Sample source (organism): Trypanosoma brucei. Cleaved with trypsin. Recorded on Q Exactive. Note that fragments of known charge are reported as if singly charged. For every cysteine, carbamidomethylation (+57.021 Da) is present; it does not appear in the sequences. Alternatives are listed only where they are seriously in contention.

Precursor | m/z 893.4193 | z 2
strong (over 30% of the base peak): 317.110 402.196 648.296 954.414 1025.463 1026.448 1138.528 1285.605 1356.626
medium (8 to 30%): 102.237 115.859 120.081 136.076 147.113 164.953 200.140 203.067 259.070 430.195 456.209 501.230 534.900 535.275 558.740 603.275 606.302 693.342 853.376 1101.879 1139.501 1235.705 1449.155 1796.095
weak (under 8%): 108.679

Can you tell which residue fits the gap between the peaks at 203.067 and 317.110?
Gap: 114.043 | Match: asparagine (N) | Residue mass: 114.043

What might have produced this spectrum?
SDNIAFLATCSASTEAK, 99%

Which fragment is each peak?
120.081 is immonium F | 147.113 is y_1 | 200.140 is y_2-H2O | 203.067 is b_2 | 317.110 is b_3 | 402.196 is a_4 | 430.195 is b_4 | 501.230 is b_5 | 535.275 is y_5 | 606.302 is y_6 | 648.296 is b_6 | 693.342 is y_7 | 853.376 is y_8 | 954.414 is y_9 | 1025.463 is y_10 | 1138.528 is y_11 | 1285.605 is y_12 | 1356.626 is y_13